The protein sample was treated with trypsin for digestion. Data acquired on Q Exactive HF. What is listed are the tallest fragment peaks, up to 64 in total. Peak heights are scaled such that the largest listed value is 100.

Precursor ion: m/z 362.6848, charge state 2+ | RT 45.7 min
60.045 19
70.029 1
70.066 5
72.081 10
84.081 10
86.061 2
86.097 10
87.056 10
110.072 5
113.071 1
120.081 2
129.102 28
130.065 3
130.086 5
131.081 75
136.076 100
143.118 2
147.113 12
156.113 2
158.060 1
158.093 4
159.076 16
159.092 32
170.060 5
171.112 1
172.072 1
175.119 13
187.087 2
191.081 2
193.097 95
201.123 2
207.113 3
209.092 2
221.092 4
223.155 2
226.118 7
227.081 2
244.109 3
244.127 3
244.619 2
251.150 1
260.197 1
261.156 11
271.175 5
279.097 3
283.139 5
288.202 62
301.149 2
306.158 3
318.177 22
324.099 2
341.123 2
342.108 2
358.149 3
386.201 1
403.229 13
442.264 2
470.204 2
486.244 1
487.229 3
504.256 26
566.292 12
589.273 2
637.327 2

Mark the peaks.
| m/z | ion |
|---|---|
| 60.045 | a1 |
| 84.081 | immonium K-NH3 |
| 87.056 | immonium N |
| 120.081 | immonium F |
| 129.102 | y1-H2O |
| 130.086 | y1-NH3 |
| 131.081 | a2 |
| 147.113 | y1 |
| 159.076 | b2 |
| 301.149 | y3-NH3 |
| 318.177 | y3 |
| 566.292 | y5 |
| 637.327 | y6 |

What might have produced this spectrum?
1) SATFNGK: 0.85
2) something unlisted: 0.15